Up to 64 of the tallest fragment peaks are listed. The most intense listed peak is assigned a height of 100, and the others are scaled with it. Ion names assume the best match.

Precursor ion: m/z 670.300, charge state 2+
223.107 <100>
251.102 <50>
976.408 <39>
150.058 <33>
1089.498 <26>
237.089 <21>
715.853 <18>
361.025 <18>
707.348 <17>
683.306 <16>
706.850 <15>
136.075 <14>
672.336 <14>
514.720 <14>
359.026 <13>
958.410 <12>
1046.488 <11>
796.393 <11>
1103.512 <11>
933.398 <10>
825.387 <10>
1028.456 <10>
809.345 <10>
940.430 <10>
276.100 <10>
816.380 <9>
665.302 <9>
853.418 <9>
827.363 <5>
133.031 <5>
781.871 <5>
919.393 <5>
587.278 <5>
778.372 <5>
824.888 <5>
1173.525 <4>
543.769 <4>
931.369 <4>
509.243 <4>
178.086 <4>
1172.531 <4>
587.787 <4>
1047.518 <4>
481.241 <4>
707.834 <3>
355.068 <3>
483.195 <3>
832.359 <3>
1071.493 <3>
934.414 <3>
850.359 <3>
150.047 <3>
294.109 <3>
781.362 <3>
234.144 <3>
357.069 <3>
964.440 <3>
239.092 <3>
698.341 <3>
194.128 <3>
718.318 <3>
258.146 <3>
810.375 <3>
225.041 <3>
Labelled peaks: 150.058: y1, 237.089: y2, 294.109: y3, 718.318: y7, 832.359: y8, 919.393: y9, 976.408: y10, 1089.498: y11, 251.102: b2, 933.398: b9, 1046.488: b10, 1103.512: b11, 276.100: y3-H2O, 958.410: y10-H2O, 1071.493: y11-H2O, 1172.531: b12-H2O, 1173.525: b12-NH3, 223.107: a2, 258.146: internal IGS, 136.075: imm Y
Candidate: SYIGSNHSSLGSM, probability 99%
PTMs: none
Elemental formula: C55H86N16O21S
Calculated mass: 1338.5874 Da
Intensity explained: 54%
Bonds covered: 9 of 12
Source protein: Coxsackievirus and adenovirus receptor (CXADR, P78310)
Location: 293-305
Protein's organism: Homo sapiens
Precursor neutral mass: 1338.585 Da
Order taken from the database: S1-Y2, H7-S9

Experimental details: In terms of species, the sample is from Homo sapiens. Fragmentation type: HCD.